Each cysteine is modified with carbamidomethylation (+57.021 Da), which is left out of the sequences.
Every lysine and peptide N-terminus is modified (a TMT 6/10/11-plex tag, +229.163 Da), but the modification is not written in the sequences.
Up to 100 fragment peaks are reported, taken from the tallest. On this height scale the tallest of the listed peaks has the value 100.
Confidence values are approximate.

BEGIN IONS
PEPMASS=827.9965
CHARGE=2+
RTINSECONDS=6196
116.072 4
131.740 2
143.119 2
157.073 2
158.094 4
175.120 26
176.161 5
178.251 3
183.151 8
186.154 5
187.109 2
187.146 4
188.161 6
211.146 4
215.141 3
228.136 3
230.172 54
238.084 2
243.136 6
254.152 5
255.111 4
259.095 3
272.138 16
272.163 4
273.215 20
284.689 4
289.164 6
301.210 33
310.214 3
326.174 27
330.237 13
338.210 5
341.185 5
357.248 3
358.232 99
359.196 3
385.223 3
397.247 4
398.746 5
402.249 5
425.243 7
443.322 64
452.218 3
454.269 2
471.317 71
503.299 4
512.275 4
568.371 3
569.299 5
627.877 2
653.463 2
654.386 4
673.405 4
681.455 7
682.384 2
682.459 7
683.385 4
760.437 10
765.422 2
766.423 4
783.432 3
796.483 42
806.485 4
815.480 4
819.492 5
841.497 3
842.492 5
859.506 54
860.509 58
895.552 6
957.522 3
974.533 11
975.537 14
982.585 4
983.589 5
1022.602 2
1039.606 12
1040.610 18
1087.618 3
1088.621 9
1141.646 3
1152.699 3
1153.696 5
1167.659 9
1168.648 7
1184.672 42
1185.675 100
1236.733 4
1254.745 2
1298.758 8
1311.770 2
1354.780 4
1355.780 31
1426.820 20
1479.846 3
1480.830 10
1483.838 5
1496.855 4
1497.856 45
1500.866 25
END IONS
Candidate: AGLPIDVSGLTINR (prob. 0.99)
PTMs: only the fixed ones
Molecular formula: C70[13C]4H128N19[15N]O22
Monoisotopic mass: 1653.9617 Da
Precursor error: +10.1 ppm
Intensity explained: 62%
Protein match: Acetyl-CoA acetyltransferase (Dhaf_4531, B8FWN4)
Order taken from the database: none
Interpreted peaks: 158.094 [y1-NH3], 175.120 [y1], 183.151 [internal LP-CO], 187.109 [internal VS], 187.146 [internal LT-CO], 211.146 [internal LP], 215.141 [internal LT], 228.136 [internal IN], 230.172 [tag ion], 254.152 [internal GLT-H2O], 272.138 [y2-NH3], 272.163 [internal GLT], 273.215 [a1], 289.164 [y2], 301.210 [b1], 326.174 [internal PID], 330.237 [a2], 358.232 [b2], 359.196 [internal SGLT], 385.223 [y3-NH3], 402.249 [y3], 425.243 [internal PIDV], 443.322 [a3], 471.317 [b3], 503.299 [y4], 512.275 [internal PIDVS], 568.371 [b4], 569.299 [internal PIDVSG], 653.463 [a5], 673.405 [y6], 681.455 [b5], 760.437 [y7], 796.483 [b6], 841.497 [y8-H2O], 859.506 [y8], 860.509 [y8 isotope], 895.552 [b7], 974.533 [y9], 982.585 [b8], 1039.606 [b9], 1087.618 [y10], 1152.699 [b10], 1184.672 [y11], 1354.780 [y13]

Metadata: Organism of origin: Desulfitobacterium hafniense DCB-2. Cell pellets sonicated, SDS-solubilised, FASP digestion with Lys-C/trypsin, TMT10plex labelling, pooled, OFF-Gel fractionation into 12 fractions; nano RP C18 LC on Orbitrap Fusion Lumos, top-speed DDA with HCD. Sample conditions: strain: DCB-2; material: cells; extract: OFF-Gel peptide fraction; fraction: 06. Proteolysis was carried out with trypsin. Instrument = Orbitrap Fusion Lumos; fragmentation = HCD.